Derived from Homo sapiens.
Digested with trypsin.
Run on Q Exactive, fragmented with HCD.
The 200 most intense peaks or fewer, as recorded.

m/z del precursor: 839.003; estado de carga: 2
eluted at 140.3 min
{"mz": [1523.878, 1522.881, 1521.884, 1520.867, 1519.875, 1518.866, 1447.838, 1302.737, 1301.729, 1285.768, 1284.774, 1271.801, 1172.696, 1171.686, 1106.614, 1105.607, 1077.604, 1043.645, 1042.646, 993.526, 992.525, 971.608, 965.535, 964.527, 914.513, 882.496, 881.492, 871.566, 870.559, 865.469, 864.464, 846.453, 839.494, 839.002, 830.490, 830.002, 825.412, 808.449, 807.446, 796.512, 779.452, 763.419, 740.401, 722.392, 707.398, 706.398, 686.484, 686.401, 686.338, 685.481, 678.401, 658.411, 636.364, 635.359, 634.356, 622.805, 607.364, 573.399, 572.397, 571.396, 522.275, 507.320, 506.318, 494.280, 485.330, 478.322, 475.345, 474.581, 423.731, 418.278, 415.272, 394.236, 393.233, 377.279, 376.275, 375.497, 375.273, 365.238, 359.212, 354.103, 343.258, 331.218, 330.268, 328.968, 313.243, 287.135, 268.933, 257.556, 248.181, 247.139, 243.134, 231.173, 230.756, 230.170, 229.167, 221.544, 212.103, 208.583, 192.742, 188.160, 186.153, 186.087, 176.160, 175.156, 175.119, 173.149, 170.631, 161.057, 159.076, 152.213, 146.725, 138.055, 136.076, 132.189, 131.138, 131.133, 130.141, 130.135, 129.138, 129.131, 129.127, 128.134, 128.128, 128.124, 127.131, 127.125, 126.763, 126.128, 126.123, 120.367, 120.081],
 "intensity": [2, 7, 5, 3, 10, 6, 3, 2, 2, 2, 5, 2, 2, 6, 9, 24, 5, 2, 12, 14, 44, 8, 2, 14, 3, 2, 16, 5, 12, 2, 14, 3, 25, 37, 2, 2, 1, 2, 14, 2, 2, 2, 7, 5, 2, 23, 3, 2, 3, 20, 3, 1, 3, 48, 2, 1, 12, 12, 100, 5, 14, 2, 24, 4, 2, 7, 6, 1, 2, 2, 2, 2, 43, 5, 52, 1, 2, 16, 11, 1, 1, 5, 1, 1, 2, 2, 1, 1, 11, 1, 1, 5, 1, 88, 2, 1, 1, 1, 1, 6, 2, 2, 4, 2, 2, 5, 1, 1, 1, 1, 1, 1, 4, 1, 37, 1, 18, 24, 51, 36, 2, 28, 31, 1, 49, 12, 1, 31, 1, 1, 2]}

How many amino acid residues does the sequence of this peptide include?
11 residues.

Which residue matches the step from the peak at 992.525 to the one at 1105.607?
The gap amounts to 113.082; the matching residue is leucine or isoleucine (L/I) at residue mass 113.084.

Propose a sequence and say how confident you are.
(tmt)-YLEATGQLPVK(tmt) (confidence 0.99)

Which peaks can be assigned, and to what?
376.28,y1 +K(tmt)
475.35,y2 +V
572.40,y3 +P
685.48,y4 +L
870.56,y6 +GQ
971.61,y7 +T
1042.65,y8 +A
1171.69,y9 +E
1284.77,y10 +L
393.23,b1 +(tmt)-Y
506.32,b2 +L
635.36,b3 +E
706.40,b4 +A
807.45,b5 +T
864.46,b6 +G
992.53,b7 +Q
1105.61,b8 +L
1301.73,b10 +PV
796.51,y5-NH3
846.45,b6-H2O
365.24,a1
478.32,a2
607.36,a3
678.40,a4
779.45,a5
964.53,a7
830.00,precursor-H2O^2
830.49,precursor-NH3^2
839.00,precursor^2
159.08,int TG
186.09,int GQ
243.13,int LE
287.14,int TGQ
136.08,imm(Y)
230.17,intact tag
126.12,reporter ion
126.13,reporter ion
127.13,reporter ion
127.13,reporter ion
128.12,reporter ion
128.13,reporter ion
128.13,reporter ion
129.13,reporter ion
129.13,reporter ion
129.14,reporter ion
130.14,reporter ion
130.14,reporter ion
131.13,reporter ion
131.14,reporter ion
231.17,intact tag+i
377.28,y1+i
394.24,b1+i
507.32,b2+i
573.40,y3+i
636.36,b3+i
686.48,y4+i
707.40,b4+i
808.45,b5+i
865.47,b6+i
871.57,y6+i
965.54,a7+i
993.53,b7+i
1043.65,y8+i
1106.61,b8+i
1172.70,y9+i
1285.77,y10+i
1302.74,b10+i

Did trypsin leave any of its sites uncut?
No, none.

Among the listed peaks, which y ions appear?
y1, y2, y3, y4, y6, y7, y8, y9 and y10.

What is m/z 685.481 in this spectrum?
That's y4 at m/z 685.481, in other words the last 4 residues (LPVK), charge 1+.